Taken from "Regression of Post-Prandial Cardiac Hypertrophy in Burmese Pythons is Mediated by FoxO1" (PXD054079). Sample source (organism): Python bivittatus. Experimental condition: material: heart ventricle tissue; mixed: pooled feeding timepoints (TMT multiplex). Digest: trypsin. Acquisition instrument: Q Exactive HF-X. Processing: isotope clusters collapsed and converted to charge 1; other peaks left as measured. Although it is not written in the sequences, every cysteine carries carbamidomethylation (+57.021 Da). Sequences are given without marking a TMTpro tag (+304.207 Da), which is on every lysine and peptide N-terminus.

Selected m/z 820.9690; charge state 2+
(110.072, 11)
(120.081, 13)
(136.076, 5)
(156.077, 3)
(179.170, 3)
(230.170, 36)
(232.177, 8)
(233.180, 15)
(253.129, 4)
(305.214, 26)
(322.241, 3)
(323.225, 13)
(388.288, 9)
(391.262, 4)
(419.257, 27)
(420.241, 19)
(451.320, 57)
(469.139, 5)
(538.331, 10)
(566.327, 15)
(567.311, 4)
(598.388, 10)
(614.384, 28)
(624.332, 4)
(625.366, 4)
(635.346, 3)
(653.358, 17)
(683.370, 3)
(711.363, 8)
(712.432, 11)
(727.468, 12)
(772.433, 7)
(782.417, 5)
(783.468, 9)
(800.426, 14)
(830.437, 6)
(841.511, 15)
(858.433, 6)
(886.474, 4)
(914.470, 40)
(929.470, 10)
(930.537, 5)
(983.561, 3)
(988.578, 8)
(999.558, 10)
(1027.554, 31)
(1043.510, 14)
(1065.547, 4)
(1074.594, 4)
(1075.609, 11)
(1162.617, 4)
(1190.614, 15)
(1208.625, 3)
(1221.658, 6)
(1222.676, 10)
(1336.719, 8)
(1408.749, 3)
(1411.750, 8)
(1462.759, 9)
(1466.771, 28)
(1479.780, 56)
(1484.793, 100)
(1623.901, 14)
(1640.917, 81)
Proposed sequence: NFSFNLYK (prob. 99%)
Mods: only the fixed ones
Formula: C66[13C]14H119N13[15N]4O19
Monoisotopic mass: 1639.9219 Da
Precursor error: +0.9 ppm
Matched intensity: 42%
From protein: Sorting and assembly machinery component 50 homolog (SAMM50, A0A9F2KV54)
Position in protein: 187-194
Species: Python bivittatus
Precursor neutral mass: 1639.923 Da
Order not fixed by the main ion series: none
Peak labels: y1 (451.32); b5 (914.47); b6 (1027.55); y2 (614.38); b1 (419.26); intact tag (305.21); b3 (653.36); b2 (566.33); b7 (1190.61); y4 (841.51); b4 (800.43); imm F (120.08); y3 (727.47); y6 (1075.61); y7 (1222.68); a2 (538.33); a6 (999.56); y5 (988.58); a4 (772.43); imm Y (136.08); b4-18 (782.42); a5 (886.47); a3 (625.37); a7 (1162.62); a1 (391.26); b3-18 (635.35)